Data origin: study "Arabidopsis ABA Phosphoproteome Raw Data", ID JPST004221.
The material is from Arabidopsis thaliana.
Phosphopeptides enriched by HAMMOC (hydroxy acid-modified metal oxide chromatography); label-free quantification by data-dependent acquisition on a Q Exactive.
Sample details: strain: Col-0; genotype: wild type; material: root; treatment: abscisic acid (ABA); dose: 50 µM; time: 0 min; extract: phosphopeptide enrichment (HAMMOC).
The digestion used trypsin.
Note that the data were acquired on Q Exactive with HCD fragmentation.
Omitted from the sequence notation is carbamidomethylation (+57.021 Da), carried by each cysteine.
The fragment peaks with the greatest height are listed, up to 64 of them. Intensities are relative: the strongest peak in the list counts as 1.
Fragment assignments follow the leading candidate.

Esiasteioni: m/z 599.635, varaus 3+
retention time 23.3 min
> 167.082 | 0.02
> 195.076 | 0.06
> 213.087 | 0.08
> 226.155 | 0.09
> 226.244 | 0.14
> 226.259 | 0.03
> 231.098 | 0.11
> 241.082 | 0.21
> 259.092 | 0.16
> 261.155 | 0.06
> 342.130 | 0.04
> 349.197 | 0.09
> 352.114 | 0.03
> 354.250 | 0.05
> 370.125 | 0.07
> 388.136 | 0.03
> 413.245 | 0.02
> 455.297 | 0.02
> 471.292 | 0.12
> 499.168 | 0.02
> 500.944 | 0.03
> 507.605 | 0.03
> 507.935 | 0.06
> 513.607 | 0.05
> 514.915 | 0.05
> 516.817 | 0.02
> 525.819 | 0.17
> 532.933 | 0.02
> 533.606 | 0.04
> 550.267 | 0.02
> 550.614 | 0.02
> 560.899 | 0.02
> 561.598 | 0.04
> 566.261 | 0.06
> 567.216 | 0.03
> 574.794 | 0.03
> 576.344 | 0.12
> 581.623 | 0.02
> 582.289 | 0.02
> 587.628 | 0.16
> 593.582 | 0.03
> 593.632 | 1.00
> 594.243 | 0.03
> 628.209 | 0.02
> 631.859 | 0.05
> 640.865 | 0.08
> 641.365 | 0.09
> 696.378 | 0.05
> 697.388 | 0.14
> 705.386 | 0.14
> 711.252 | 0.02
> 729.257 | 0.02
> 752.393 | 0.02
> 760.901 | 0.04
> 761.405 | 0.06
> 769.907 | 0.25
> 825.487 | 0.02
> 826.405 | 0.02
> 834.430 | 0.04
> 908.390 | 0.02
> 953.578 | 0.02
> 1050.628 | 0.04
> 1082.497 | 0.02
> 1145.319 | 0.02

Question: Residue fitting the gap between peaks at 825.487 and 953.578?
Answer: The residue mass of lysine (K) is 128.095, which matches the gap of 128.091.

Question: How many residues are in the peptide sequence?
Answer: 15 amino acid residues.

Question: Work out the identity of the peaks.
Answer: 261.155 is y2 +NK, 471.292 is y4 +PI, 697.388 is y6 +PE, 349.197 is y6²⁺, 825.487 is y7 +K, 413.245 is y7²⁺, 953.578 is y8 +K, 1050.628 is y9 +P, 525.819 is y9²⁺, 576.344 is y10²⁺ +T, 640.865 is y11²⁺ +E, 705.386 is y12²⁺ +E, 769.907 is y13²⁺ +E, 513.607 is y13³⁺, 834.430 is y14²⁺ +E, 259.092 is b2 +EE, 388.136 is b3 +E, 516.817 is y9-H2O²⁺, 631.859 is y11-H2O²⁺, 696.378 is y12-H2O²⁺, 760.901 is y13-H2O²⁺, 241.082 is b2-H2O, 370.125 is b3-H2O, 499.168 is b4-H2O, 628.209 is b5-H2O, 729.257 is b6-H2O, 1082.497 is b9-H2O, 231.098 is a2, 593.632 is precursor-H2O³⁺, 226.155 is int(PK), 354.250 is int(PKK), 455.297 is int(TPKK), 641.365 is y11²⁺+i, 761.405 is y13-H2O²⁺+i

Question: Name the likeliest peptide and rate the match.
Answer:
* EEEEETPKKPEPINK [0.99]